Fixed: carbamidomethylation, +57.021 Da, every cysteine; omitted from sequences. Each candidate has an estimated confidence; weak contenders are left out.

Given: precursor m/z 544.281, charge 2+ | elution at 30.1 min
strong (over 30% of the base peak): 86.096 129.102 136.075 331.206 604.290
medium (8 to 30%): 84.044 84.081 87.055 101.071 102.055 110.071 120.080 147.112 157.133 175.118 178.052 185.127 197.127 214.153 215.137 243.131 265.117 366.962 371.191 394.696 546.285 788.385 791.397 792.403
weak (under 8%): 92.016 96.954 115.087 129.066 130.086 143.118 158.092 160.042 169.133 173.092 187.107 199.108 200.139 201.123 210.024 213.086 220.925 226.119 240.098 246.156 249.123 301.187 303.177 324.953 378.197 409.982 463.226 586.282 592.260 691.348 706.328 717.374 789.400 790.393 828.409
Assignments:
mz,ion
147.11,y(1) +K
378.20,y(4) +GSS
604.29,y(6) +PE
717.37,y(7) +I
243.13,b(2) +LE
371.19,b(3) +Q
129.10,y(1)-H2O
130.09,y(1)-NH3
586.28,y(6)-H2O
828.41,y(8)-NH3
215.14,a(2)
84.04,immonium E-H2O
84.08,immonium K-NH3
86.10,immonium L/I
101.07,immonium Q
102.06,immonium E
Interpretation: LEQIPEGSSK
Assignment confidence: confident
PTMs: none
Molecular formula: C46H78N12O18
Calculated mass: 1086.5557 Da
Explained intensity: 43%
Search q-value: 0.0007
Residues whose order the peaks leave open: L1-E2, P5-E6, G7-S9

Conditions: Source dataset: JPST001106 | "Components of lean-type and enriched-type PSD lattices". Sample conditions: organism: Rattus norvegicus. Digestion: trypsin. Spectra were recorded on Q Exactive using HCD fragmentation.